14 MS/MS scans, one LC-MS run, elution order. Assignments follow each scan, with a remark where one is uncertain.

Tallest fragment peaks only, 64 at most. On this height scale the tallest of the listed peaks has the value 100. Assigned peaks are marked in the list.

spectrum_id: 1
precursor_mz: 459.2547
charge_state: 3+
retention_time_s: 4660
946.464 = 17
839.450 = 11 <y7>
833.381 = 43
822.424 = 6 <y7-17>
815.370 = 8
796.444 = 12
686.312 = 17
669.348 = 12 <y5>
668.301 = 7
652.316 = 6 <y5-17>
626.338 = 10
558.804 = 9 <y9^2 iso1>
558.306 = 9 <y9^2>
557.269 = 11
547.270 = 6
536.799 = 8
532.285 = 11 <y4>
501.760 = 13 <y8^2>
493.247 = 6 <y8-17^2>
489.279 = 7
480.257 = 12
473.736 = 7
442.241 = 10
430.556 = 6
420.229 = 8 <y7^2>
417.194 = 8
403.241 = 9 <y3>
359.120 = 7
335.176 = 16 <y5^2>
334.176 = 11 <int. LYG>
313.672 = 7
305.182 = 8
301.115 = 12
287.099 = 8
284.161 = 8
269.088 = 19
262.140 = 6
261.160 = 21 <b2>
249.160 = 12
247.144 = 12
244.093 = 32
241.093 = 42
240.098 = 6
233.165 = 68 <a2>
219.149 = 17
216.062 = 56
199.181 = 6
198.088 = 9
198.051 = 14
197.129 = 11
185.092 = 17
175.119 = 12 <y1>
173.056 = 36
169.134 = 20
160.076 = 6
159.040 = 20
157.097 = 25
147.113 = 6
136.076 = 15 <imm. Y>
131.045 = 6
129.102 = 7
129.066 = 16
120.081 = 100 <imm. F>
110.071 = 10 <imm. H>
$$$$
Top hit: FLLYGLHEGK[+43.0058]R
Match confidence: 0.90
Elemental formula: C64H98N18O16
Precursor error: +1.1 ppm

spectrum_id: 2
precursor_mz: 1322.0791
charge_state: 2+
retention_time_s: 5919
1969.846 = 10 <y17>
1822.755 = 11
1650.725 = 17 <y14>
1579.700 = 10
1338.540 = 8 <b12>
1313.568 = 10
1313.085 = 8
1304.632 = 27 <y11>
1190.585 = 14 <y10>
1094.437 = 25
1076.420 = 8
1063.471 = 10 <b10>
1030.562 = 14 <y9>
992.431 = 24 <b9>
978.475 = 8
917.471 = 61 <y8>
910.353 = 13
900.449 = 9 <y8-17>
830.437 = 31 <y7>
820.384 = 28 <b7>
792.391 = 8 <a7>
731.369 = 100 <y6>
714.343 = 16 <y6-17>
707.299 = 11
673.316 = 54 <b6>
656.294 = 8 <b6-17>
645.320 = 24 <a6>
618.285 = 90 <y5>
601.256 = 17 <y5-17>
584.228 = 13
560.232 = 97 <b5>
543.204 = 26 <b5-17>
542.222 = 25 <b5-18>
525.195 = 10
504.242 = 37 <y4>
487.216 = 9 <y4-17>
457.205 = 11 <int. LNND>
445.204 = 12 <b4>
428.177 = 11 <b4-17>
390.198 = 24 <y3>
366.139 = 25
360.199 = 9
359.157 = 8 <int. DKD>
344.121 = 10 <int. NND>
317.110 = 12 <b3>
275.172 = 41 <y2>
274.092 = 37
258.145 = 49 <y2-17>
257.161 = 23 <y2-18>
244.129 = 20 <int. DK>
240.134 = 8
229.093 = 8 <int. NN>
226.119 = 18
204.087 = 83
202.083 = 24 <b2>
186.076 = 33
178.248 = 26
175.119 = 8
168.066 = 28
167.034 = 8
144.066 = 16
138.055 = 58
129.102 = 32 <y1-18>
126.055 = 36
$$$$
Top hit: NSDKDIFGDAC[+57.0215]DNC[+57.0215]LSVLNNDQK picked at isotope +1
Match confidence: 0.99
Elemental formula: C106H168N32O43S2

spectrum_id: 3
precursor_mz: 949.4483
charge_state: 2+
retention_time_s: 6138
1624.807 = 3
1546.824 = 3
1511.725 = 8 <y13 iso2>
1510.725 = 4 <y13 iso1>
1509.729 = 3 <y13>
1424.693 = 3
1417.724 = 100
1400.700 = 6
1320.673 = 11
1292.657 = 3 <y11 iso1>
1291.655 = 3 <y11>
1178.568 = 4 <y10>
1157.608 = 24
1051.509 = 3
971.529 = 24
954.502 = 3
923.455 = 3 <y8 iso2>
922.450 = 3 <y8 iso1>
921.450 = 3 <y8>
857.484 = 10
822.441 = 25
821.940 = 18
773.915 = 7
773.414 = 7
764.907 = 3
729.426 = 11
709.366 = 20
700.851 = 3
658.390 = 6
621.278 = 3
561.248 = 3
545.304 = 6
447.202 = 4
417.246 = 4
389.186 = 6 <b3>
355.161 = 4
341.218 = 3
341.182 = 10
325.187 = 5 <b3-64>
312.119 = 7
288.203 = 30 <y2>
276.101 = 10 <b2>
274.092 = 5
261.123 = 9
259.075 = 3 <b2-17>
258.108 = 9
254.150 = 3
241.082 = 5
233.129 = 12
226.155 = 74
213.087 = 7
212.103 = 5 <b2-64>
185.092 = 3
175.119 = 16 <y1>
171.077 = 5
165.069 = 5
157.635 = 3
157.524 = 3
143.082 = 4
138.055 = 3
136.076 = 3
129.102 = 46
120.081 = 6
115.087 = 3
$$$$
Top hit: M[+15.9949]QISMLQ[+0.9840]QSTC[+57.0215]GLDLR
Match confidence: 0.15
Competing matches: M[+15.9949]QISMLQQ[+0.9840]STC[+57.0215]GLDLR - 0.15; anything else - 0.70
Same sequence; the site is what is uncertain.

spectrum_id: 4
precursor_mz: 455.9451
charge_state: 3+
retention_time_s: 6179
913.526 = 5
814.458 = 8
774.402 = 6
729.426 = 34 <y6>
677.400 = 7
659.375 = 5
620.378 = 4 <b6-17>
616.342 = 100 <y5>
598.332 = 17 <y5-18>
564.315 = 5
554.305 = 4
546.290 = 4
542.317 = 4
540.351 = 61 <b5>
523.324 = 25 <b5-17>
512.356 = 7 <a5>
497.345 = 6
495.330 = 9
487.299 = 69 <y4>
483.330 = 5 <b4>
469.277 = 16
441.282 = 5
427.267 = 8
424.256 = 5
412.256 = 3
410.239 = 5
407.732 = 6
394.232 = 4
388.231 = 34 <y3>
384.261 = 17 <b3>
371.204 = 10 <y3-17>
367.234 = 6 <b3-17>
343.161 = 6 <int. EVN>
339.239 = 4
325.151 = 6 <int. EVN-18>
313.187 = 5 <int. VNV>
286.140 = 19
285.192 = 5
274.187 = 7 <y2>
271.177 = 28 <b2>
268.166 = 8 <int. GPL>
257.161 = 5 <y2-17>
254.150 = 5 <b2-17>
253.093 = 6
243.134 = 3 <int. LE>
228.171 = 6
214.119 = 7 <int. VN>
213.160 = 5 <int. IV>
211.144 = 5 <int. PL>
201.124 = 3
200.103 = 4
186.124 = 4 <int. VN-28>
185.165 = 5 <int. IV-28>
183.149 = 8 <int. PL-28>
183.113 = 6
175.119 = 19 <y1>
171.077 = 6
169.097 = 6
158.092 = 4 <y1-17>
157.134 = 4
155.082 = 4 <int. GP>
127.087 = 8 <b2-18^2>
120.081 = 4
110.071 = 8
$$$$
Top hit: [+43.0058]-VKIVGPLEVNVR
Match confidence: 0.85
Competing matches: VK[+43.0058]IVGPLEVNVR - 0.05
Same sequence; the site is what is uncertain.
Elemental formula: C61H108N18O17
Precursor error: -0.4 ppm

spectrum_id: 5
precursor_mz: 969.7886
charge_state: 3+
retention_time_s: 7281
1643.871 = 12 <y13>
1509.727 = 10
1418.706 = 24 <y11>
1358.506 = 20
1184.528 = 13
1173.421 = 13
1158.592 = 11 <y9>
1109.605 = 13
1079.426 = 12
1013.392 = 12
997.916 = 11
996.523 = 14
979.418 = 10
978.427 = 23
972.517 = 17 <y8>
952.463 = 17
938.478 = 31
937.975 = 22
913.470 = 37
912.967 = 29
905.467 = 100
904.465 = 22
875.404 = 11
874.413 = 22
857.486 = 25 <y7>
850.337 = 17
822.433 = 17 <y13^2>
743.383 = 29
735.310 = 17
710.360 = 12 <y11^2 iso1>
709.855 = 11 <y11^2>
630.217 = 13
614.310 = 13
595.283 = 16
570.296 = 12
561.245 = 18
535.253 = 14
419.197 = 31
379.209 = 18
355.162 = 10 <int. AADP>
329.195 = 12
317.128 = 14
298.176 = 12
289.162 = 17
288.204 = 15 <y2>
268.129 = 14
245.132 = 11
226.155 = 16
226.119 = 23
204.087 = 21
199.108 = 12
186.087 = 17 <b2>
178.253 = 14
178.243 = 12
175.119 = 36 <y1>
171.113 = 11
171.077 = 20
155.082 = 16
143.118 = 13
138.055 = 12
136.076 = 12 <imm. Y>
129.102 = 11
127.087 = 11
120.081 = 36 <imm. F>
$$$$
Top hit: GQPSMC[+57.0215]QAFAADPKPYWN[+0.9840]QALQELR
Match confidence: 0.90
Elemental formula: C128H191N35O39S2
Precursor error: -1.4 ppm

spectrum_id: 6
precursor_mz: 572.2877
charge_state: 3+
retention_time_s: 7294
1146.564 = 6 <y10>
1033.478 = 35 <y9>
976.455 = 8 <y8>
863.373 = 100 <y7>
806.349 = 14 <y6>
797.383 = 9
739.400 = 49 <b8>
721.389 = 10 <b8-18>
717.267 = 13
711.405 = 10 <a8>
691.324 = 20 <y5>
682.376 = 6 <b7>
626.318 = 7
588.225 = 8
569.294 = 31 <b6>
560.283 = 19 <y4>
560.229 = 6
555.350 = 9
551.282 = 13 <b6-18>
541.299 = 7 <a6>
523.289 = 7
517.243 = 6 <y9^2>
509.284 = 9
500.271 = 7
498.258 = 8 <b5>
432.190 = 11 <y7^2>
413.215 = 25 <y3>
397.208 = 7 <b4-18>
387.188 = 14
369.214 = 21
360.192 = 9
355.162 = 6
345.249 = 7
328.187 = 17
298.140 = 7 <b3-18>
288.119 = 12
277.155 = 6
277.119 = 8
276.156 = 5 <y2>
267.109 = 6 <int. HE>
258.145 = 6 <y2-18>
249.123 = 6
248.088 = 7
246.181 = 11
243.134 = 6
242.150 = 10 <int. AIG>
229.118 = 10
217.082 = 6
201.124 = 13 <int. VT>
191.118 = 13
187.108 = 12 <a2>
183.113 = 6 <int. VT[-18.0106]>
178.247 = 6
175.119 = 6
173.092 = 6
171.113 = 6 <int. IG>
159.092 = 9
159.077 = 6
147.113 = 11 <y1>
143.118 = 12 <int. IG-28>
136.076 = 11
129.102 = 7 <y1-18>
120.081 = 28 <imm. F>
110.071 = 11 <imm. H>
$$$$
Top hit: DVTVT[-18.0106]AIGIGDMFHEK
Match confidence: 0.45
Competing matches: DVT[-18.0106]VTAIGIGDMFHEK - 0.25; D[-18.0106]VTVTAIGIGDMFHEK - 0.20; anything else - 0.10
Same sequence; the site is what is uncertain.

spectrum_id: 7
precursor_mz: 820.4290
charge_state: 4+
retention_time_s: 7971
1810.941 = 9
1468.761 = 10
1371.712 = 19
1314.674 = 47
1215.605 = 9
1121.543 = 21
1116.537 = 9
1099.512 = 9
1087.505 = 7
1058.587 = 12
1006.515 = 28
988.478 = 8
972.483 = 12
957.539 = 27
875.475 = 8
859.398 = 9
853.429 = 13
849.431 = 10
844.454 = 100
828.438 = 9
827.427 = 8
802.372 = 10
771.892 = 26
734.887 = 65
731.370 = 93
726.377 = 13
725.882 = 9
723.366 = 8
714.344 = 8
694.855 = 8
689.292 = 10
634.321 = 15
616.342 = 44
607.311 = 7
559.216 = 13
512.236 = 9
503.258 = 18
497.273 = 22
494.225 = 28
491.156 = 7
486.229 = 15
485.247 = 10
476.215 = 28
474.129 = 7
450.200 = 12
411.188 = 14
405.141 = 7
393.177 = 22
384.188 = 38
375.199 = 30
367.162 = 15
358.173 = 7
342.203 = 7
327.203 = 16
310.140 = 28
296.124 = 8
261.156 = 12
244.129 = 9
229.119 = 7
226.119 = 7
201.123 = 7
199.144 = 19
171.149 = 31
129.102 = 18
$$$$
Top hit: none found

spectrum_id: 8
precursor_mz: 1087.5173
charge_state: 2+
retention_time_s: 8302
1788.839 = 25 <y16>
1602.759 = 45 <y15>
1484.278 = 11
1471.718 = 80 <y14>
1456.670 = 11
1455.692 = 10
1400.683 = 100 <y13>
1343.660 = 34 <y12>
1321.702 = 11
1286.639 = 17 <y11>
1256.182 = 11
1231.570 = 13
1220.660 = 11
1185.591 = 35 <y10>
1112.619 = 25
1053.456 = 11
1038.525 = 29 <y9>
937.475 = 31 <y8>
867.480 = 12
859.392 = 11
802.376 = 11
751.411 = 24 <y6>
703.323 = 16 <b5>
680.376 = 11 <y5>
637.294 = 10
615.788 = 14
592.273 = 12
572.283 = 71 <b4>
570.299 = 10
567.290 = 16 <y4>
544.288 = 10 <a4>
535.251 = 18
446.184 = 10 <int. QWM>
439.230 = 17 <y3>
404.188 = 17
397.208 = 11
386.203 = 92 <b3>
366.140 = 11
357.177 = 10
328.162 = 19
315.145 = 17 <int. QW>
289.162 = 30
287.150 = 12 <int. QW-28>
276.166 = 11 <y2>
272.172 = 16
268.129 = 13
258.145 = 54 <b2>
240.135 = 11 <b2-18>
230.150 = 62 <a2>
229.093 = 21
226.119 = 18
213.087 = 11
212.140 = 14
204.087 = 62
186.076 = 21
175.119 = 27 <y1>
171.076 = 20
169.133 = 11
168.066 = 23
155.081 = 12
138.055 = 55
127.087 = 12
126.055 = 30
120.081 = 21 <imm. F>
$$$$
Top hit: [+57.0215]-SLQWMAGGTFTGEALQYTR
Match confidence: 0.75
Competing matches: anything else - 0.25

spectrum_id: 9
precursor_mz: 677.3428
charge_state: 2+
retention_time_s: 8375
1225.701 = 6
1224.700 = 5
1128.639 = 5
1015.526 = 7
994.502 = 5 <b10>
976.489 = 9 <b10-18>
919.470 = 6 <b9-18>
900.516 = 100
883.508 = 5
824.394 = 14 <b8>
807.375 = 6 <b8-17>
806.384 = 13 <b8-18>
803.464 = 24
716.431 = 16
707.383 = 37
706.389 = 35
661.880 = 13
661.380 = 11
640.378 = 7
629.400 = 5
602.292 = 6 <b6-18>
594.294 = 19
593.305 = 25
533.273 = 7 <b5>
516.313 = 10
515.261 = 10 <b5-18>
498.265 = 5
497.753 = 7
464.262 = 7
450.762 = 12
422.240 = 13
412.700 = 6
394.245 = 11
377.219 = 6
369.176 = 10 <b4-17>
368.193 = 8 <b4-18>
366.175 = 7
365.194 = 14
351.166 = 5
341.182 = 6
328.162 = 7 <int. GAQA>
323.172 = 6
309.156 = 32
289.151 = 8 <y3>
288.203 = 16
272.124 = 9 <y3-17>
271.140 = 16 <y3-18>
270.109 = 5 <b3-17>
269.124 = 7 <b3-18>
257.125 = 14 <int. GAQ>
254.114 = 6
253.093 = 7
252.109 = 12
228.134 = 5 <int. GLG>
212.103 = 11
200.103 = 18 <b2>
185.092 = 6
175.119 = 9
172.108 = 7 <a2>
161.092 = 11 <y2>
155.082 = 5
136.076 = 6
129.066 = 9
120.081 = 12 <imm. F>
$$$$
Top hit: QASVFSFGLGAQAA
Match confidence: 0.90
Elemental formula: C61H92N16O19
Precursor error: -1.0 ppm

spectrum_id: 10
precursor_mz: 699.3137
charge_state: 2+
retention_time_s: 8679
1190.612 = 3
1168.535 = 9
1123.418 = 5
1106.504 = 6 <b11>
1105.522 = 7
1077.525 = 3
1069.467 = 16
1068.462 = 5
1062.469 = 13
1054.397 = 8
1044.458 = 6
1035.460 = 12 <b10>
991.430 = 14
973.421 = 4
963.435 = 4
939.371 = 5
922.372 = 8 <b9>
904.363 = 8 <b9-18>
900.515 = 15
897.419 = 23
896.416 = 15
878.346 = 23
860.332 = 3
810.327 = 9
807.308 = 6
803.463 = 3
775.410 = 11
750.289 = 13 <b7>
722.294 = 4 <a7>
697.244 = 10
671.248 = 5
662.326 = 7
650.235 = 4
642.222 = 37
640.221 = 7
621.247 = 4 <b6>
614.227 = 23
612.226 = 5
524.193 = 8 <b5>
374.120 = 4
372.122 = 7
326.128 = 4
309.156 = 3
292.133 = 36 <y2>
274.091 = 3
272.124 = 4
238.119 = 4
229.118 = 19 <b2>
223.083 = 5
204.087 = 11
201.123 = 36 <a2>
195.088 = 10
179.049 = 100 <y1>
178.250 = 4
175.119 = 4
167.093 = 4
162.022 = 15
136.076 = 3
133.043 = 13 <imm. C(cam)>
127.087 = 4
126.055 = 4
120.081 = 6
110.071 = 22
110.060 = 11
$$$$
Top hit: DIVGDPETALALC[+57.0215] with an aluminium ion in place of three protons (+23.958 Da); the site is not settled
Match confidence: 0.90

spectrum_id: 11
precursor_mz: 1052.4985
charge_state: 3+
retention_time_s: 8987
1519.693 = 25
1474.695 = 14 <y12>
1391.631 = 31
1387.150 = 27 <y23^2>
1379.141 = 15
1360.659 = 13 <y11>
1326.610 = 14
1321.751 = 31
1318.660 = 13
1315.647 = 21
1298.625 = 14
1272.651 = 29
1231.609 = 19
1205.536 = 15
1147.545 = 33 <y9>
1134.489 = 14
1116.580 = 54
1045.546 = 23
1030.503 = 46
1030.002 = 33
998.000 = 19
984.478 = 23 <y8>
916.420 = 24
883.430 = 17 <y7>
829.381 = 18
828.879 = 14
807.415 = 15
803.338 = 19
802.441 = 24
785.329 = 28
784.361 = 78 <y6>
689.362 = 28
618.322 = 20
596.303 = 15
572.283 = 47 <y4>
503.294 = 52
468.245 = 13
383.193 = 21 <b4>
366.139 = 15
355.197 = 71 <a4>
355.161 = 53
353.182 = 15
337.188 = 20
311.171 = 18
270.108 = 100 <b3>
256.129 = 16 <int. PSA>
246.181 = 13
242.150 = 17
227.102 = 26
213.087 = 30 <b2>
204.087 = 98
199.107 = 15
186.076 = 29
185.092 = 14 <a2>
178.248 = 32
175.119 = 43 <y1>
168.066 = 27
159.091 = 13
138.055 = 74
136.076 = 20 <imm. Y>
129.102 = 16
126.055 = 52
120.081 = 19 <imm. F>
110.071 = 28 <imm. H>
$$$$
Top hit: PDGLPSALEQLYMEHNNVYTVPDSYFR
Match confidence: 0.90
Elemental formula: C142H207N35O45S
Precursor error: +1.0 ppm

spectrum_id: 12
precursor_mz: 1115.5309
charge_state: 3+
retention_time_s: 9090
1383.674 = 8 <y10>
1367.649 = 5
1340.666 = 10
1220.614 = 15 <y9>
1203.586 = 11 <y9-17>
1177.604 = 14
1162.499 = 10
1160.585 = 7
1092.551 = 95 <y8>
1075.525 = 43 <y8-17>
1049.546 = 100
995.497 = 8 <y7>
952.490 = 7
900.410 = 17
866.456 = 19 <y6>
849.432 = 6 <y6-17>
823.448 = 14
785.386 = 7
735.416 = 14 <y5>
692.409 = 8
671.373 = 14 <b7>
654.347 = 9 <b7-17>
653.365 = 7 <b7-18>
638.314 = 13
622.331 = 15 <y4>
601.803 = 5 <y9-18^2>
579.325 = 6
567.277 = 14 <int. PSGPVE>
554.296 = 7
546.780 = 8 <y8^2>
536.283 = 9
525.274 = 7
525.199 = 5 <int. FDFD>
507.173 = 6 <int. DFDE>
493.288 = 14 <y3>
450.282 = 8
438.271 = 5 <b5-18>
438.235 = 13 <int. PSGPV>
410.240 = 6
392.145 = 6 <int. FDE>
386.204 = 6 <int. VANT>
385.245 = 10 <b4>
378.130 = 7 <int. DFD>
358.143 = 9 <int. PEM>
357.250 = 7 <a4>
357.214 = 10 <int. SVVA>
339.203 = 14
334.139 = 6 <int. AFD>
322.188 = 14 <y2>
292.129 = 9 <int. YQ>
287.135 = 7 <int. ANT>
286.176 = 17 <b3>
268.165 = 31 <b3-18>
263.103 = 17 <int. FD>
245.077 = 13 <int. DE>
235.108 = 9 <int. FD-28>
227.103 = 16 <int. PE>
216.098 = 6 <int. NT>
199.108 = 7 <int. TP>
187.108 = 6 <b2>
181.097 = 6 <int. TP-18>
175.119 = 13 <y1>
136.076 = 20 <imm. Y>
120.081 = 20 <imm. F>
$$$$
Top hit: VSVVANTPSGPVEAFDFDEYQPEMLEK[+43.0058]FR
Match confidence: 0.90
Elemental formula: C150H222N36O49S
Precursor error: +0.0 ppm

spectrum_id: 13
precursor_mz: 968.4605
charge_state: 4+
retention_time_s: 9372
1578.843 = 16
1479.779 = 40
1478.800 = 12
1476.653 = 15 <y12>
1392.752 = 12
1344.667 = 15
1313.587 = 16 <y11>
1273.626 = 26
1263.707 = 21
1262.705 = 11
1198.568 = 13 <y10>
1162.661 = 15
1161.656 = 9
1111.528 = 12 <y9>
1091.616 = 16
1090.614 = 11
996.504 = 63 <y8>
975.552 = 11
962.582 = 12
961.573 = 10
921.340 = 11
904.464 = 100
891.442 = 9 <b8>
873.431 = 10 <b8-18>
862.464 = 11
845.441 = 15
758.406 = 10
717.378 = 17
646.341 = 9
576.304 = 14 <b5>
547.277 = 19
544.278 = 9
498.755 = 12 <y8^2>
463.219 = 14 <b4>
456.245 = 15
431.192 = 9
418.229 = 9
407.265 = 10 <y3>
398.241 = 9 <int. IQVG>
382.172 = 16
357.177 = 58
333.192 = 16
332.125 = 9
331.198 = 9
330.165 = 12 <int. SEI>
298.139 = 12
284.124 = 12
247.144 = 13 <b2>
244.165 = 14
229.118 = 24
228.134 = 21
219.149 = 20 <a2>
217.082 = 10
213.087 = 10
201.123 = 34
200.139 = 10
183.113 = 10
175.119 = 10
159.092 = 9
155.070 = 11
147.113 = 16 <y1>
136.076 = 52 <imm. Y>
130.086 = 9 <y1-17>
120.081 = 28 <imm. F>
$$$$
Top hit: FVSEIVDTVYEDGDSIQVGLVQYN[+0.9840]SDPTDEFFLK picked at isotope +1
Match confidence: 0.90
Elemental formula: C175H257N37O62

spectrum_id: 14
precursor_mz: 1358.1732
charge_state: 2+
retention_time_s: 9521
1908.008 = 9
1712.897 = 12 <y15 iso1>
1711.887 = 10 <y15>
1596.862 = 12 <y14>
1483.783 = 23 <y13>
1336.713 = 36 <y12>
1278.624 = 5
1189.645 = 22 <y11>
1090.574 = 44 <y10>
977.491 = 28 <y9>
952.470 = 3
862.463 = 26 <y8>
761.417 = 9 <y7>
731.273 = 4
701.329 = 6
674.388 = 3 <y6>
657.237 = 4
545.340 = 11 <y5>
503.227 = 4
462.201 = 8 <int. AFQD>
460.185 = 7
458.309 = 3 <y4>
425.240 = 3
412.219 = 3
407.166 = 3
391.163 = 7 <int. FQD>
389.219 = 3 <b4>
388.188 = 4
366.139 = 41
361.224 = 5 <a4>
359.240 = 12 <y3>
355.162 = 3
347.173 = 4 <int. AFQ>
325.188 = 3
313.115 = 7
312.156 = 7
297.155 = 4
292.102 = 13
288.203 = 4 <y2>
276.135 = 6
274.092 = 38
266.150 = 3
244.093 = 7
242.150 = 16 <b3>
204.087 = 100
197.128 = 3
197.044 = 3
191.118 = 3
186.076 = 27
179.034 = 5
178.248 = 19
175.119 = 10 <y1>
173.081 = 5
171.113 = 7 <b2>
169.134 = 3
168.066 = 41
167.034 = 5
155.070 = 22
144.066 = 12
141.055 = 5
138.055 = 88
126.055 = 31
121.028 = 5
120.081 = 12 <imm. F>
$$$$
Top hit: AVAFQDC[+57.0215]P[+15.9949]VDLFFVLDTSESVALR
Match confidence: 0.40
Competing matches: anything else - 0.60

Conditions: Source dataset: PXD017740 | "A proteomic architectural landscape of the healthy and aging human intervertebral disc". The sample derives from Homo sapiens. The sample: material: intervertebral disc; extract: 4M guanidine hydrochloride extract, tryptic peptides; fraction: high pH reversed-phase fraction 2. The protein sample was treated with trypsin for digestion. Tandem mass spectra were obtained on Orbitrap Fusion Lumos by means of HCD fragmentation.